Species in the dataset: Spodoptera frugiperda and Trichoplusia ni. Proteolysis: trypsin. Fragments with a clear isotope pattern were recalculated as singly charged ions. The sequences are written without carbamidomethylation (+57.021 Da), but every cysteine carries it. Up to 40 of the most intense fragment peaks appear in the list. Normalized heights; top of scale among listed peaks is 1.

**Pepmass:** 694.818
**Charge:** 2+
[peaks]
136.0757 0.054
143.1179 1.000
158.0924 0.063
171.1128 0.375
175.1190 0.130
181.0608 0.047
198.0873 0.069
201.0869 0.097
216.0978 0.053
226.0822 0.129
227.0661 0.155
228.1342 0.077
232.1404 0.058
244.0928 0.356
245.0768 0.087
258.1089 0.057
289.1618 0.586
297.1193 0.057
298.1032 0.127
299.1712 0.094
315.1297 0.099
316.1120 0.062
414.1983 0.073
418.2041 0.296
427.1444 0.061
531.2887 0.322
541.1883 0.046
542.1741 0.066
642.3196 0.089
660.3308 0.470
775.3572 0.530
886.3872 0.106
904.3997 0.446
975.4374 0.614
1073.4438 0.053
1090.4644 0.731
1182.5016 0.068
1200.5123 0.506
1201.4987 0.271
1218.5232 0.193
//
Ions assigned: 175.1190 y1+, 232.1404 y2+, 289.1618 y3+, 418.2041 y4+, 531.2887 y5+, 660.3308 y6+, 775.3572 y7+, 904.3997 y8+, 975.4374 y9+, 1090.4644 y10+, 1218.5232 y11+, 171.1128 b2+, 299.1712 b3+, 414.1983 b4+, 158.0924 y1-NH3+, 642.3196 y6-H2O+, 886.3872 y8-H2O+, 1073.4438 y10-NH3+, 1200.5123 y11-H2O+, 1201.4987 y11-NH3+, 143.1179 a2+, 201.0869 AE internal, 216.0978 QD-CO internal, 227.0661 ED-H2O internal, 228.1342 VQ internal, 244.0928 QD internal, 245.0768 ED internal, 298.1032 DAE-H2O internal, 315.1297 QDA internal, 316.1120 DAE internal
Top hit: AVQDAEDELEGGR
Assignment confidence: 0.99
Not ruled out: nothing close
Modified residues: none
Chemical formula: C55H89N17O25
Intensity explained: 93%
Cleavages seen: 11 of 12
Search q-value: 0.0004
Order not fixed by the main ion series: A1-V2